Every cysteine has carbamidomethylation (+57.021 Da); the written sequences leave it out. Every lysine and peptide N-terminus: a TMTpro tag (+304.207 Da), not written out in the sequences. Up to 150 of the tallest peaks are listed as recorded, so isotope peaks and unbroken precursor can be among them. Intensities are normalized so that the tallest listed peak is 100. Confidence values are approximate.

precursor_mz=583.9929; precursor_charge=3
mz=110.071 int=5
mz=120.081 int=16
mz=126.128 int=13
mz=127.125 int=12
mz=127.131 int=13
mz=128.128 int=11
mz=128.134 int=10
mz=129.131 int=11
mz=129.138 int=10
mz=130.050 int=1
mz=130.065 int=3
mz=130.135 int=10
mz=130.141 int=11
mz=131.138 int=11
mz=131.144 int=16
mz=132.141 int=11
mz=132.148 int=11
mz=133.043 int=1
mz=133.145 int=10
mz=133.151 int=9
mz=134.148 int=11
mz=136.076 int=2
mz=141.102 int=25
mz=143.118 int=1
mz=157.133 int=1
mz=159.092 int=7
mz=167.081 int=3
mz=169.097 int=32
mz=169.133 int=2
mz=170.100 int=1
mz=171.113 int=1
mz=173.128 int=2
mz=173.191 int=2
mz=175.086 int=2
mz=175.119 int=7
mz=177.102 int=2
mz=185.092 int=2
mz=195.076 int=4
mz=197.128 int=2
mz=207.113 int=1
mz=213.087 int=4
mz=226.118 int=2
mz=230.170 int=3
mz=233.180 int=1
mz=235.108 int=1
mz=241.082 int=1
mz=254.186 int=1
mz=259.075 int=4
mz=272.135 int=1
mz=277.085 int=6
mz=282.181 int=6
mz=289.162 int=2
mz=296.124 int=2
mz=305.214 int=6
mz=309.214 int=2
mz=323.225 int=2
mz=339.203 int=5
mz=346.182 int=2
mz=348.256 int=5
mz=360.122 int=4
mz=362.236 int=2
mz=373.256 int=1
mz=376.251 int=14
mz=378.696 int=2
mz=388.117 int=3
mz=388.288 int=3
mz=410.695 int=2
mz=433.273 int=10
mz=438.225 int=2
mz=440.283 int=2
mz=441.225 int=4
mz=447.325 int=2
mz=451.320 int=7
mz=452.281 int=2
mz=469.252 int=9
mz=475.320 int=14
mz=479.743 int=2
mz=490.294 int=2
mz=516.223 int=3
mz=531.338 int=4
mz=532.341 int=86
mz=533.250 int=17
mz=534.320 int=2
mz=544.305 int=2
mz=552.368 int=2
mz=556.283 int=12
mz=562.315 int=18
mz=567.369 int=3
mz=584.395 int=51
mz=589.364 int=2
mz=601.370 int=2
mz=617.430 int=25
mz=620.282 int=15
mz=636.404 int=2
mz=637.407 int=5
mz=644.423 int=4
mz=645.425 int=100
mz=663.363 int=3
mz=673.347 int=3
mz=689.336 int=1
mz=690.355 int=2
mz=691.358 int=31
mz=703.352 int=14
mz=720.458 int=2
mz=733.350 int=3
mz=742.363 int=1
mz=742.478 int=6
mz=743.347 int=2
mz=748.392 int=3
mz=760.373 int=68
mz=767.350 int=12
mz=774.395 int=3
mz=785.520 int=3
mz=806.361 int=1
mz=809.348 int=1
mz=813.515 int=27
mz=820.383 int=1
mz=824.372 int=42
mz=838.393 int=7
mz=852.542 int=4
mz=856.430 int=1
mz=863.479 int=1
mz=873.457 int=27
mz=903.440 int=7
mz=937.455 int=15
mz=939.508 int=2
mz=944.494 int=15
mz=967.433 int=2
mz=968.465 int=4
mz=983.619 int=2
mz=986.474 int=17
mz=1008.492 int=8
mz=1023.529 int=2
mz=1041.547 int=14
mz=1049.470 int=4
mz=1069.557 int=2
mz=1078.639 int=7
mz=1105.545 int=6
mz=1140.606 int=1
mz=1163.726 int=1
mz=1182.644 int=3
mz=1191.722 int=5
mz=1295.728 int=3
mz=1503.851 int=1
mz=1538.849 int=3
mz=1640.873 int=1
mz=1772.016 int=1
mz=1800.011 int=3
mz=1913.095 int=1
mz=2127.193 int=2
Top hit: AVGIPALGFSPM[Oxidation]NR
Match confidence: 0.99
Lower-ranked matches: n/a
Modifications: oxidation on M12 | Chemical formula: C72[13C]7H129N19[15N]2O21S | Neutral mass: 1748.957 Da | Residues the ladder does not order: P11-M12
Explained peaks:
m/z 175.119: y1
m/z 289.162: y2
m/z 533.250: y4
m/z 620.282: y5
m/z 767.350: y6
m/z 824.372: y7
m/z 937.455: y8
m/z 1008.492: y9
m/z 1105.545: y10
m/z 376.251: b1
m/z 475.320: b2
m/z 532.341: b3
m/z 645.425: b4
m/z 742.478: b5
m/z 813.515: b6
m/z 983.619: b8
m/z 272.135: y2-NH3
m/z 469.252: y4-CH4SO
m/z 516.223: y4-NH3
m/z 556.283: y5-CH4SO
m/z 703.352: y6-CH4SO
m/z 760.373: y7-CH4SO
m/z 806.361: y7-H2O
m/z 873.457: y8-CH4SO
m/z 944.494: y9-CH4SO
m/z 1041.547: y10-CH4SO
m/z 348.256: a1
m/z 447.325: a2
m/z 617.430: a4
m/z 785.520: a6
m/z 141.102: int. PA-CO
m/z 143.118: int. GI-CO
m/z 167.081: int. SP-H2O
m/z 169.097: int. PA
m/z 171.113: int. GI
m/z 185.092: int. SP
m/z 207.113: int. FS-CO
m/z 235.108: int. FS
m/z 282.181: int. IPA
m/z 339.203: int. GIPA
m/z 120.081: imm(F)
m/z 305.214: whole tag
m/z 126.128: reporter ion
m/z 127.125: reporter ion
m/z 127.131: reporter ion
m/z 128.128: reporter ion
m/z 128.134: reporter ion
m/z 129.131: reporter ion
m/z 129.138: reporter ion
m/z 130.135: reporter ion
m/z 130.141: reporter ion
m/z 131.138: reporter ion
m/z 131.144: reporter ion
m/z 132.141: reporter ion
m/z 132.148: reporter ion
m/z 133.145: reporter ion
m/z 133.151: reporter ion
m/z 134.148: reporter ion
m/z 170.100: int. PA M+1

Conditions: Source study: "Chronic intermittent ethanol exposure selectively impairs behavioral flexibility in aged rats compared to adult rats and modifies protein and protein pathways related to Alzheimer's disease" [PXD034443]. Material from Rattus norvegicus was analysed. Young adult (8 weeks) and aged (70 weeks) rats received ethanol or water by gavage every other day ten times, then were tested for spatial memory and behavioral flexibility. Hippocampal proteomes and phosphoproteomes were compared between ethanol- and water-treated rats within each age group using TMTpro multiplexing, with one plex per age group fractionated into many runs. Sample details: material: hippocampus; time: young adult (8 weeks old at start); tmt mix: ethanol gavage and water gavage rats; fraction: 17. Peptides were generated by digestion with trypsin. Instrument used: Q Exactive HF.